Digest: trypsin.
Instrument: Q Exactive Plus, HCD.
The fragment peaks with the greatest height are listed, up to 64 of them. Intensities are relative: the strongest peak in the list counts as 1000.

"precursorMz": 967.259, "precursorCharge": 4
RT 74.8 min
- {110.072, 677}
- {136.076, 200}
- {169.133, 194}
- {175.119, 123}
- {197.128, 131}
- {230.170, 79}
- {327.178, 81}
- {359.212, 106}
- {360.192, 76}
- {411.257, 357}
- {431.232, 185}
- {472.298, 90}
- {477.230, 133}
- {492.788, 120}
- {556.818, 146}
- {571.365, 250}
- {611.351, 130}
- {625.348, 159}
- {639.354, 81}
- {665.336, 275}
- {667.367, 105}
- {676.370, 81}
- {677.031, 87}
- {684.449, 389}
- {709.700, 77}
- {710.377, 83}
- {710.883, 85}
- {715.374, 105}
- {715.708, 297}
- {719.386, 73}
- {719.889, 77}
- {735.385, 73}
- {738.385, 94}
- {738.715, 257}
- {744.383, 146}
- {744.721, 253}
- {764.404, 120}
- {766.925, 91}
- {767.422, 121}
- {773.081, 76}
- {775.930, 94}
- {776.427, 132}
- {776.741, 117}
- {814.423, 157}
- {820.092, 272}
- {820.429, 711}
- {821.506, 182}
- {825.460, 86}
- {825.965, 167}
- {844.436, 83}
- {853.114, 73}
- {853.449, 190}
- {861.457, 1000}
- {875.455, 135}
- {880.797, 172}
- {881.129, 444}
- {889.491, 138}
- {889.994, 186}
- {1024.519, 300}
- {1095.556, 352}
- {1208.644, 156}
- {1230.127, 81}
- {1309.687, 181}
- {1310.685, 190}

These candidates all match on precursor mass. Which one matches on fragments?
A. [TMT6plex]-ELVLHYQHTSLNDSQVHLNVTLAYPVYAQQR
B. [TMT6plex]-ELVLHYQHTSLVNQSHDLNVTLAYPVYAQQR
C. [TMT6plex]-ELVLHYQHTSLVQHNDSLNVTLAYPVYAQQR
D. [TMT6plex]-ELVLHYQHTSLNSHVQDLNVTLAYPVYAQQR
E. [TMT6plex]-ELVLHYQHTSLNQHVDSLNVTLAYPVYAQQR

Selected: C, [TMT6plex]-ELVLHYQHTSLVQHNDSLNVTLAYPVYAQQR.

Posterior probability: 0.99
Peak identities: {"861.457": "y7", "820.429": "b19^3 isotope", "110.072": "imm(H)", "684.449": "b4", "411.257": "b5^2", "1095.556": "y9", "1024.519": "y8", "665.336": "y5", "820.092": "b19^3", "744.721": "b17^3 isotope", "571.365": "b3", "136.076": "imm(Y)", "169.133": "internal-PV-28", "853.449": "y15-17^2", "1310.685": "y11 isotope", "889.994": "b13^2 isotope", "431.232": "y3", "821.506": "b5", "1309.687": "y11", "825.965": "b12^2 isotope", "625.348": "b8^2", "1208.644": "y10", "556.818": "b7^2", "744.383": "b17^3", "889.491": "b13^2", "776.427": "b11^2 isotope", "197.128": "internal-PV", "175.119": "y1", "767.422": "b11-17^2", "492.788": "b6^2", "764.404": "y6", "359.212": "b1", "715.374": "b16^3", "775.930": "b11^2", "766.925": "b11-18^2", "472.298": "b2", "677.031": "b15^3", "825.460": "b12^2", "710.883": "b10-18^2 isotope", "710.377": "b10-18^2", "844.436": "y7-17", "230.170": "cleaved tag", "719.889": "b10^2 isotope", "360.192": "internal-YPV", "853.114": "b20^3", "719.386": "b10^2"}